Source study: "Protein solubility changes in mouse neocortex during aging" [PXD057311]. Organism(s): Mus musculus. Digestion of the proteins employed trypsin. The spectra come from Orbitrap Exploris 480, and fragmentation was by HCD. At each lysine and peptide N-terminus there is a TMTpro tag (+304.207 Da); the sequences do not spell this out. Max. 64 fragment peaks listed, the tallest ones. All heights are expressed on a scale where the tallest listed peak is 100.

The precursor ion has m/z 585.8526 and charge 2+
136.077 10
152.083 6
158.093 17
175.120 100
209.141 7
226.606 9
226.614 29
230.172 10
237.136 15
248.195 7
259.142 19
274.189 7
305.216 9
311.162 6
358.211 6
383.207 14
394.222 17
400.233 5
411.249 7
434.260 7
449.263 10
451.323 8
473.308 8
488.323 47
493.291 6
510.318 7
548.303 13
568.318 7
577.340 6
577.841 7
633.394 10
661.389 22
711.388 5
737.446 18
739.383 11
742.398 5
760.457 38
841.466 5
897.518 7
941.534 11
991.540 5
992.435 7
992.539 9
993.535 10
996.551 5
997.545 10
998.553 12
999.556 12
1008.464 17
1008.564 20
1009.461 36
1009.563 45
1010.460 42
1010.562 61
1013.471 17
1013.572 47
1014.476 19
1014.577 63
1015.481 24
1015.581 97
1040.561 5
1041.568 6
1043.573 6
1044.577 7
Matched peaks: 175.120 is y1+, 274.189 is y2+, 411.249 is y3+, 510.318 is y4+, 737.446 is y6+, 434.260 is b1+, 548.303 is b2+, 661.389 is b3+, 760.457 is b4+, 897.518 is b5+, 449.263 is b5++, 158.093 is y1-NH3+, 394.222 is y3-NH3+, 493.291 is y4-NH3+, 633.394 is a3+, 577.340 is prec-NH3++, 305.216 is cleaved tag, 577.841 is prec-NH3++ 13C
Candidates, best first:
1. ENIVHVR	secure
Chemical formula: C45[13C]7H88N14[15N]2O14 | Mass error: +5.5 ppm | Bonds covered: 6 of 6 | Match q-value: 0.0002 | Organism: Mus musculus | Order not shown by the fragments: none